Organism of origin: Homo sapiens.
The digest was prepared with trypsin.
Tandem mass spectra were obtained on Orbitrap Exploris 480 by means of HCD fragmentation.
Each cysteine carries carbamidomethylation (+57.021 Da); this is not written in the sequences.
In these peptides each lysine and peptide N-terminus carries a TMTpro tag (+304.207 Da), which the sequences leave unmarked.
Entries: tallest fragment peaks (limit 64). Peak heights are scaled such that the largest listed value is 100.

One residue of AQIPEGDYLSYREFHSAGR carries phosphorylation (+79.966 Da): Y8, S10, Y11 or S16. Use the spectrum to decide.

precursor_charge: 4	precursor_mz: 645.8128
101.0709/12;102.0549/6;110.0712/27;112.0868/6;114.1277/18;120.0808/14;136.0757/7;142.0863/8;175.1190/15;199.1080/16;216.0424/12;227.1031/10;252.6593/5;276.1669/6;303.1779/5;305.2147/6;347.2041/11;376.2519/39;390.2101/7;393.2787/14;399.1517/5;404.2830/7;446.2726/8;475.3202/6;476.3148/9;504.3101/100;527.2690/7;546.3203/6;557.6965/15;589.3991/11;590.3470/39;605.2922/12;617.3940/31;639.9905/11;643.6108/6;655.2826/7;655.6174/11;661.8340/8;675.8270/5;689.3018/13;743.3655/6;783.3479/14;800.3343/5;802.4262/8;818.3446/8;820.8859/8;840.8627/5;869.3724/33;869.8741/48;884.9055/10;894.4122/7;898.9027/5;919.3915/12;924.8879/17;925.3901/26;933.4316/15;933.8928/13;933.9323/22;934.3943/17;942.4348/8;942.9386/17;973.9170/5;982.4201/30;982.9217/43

The evidence from y10(2+) at 605.2922 and y11(2+) at 661.8340 fits Y8 and not S10. A fit to y10(2+) at 605.2922 and y11(2+) at 661.8340 is obtained with Y8 and not with Y11. It is Y8, and not S16, that fits y4 at 390.2101, y10(2+) at 605.2922 and y11(2+) at 661.8340. The modification is placed on Y8, which gives AQIPEGDY[Phospho]LSYREFHSAGR.

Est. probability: 95%
Peak identities: y1 at 175.1190; y3 at 303.1779; y4 at 390.2101; y5 at 527.2690; y10(2+) at 605.2922; y11(2+) at 661.8340; y12(2+) at 783.3479; y13(2+) at 840.8627; y14(2+) at 869.3724; y15(2+) at 933.8928; y16(2+) at 982.4201; y16(3+) at 655.2826; b1 at 376.2519; b2 at 504.3101; b3 at 617.3940; y15-18(2+) at 924.8879; a2 at 476.3148; a3 at 589.3991; int PE-28 at 199.1080; int PE at 227.1031; int PEGD at 399.1517; immonium Q at 101.0709; immonium E at 102.0549; immonium H at 110.0712; immonium R-17 at 112.0868; immonium F at 120.0808; immonium Y at 136.0757; immonium Y(ph) at 216.0424; cleaved tag at 305.2147; y16(3+) 13C at 655.6174; y14(2+) 13C at 869.8741; y15-18(2+) 13C at 925.3901; y15(2+) 13C at 934.3943; y16(2+) 13C at 982.9217